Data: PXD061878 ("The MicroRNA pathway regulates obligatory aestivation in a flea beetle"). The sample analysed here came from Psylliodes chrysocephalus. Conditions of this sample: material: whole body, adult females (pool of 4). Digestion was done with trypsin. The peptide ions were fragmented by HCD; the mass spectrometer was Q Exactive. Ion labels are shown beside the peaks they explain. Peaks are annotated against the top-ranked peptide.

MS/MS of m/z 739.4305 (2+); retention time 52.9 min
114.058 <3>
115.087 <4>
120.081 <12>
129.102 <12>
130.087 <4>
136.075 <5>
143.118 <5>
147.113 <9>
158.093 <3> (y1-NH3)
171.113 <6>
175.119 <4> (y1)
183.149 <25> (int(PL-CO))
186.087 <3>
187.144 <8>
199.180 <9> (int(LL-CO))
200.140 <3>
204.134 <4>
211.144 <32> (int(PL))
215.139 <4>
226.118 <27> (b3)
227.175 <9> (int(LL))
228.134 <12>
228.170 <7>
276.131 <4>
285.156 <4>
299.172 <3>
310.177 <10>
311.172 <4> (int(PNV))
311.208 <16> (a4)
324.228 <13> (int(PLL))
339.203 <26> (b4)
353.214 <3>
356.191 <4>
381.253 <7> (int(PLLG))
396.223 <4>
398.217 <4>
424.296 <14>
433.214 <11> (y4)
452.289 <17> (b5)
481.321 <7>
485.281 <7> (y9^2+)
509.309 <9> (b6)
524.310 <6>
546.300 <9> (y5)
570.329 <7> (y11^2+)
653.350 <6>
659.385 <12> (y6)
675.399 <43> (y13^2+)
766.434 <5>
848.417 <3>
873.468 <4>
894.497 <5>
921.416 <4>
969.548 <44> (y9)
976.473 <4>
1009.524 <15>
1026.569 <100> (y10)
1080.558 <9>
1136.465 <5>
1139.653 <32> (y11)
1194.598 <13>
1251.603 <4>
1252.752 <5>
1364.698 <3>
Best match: GAPLLGPNVIISGNR (confident, 99%)
Monoisotopic mass: 1476.8413 Da | Mass error: +3.5 ppm | Explained intensity: 65% | Bonds covered: 9 of 14 | Protein match: Basement membrane-specific heparan sulfate proteoglycan core protein (PSYICH_LOCUS13547, A0A9P0D2X8) | Residues: 1551-1565 | Species: Psylliodes chrysocephalus | Observed mass: 1476.846 Da | Residues whose order the peaks leave open: G1-A2, P7-V9, S12-N14
Likely also present: LGINADQIETIYK (2+), giving 147.113 y1 | 171.113 b2 | 310.177 y2 | 524.310 y4 | 653.350 y5 | 766.434 y6 | 894.497 y7 | 1009.524 y8 | 1080.558 y9 | 1194.598 y10 | 1364.698 y12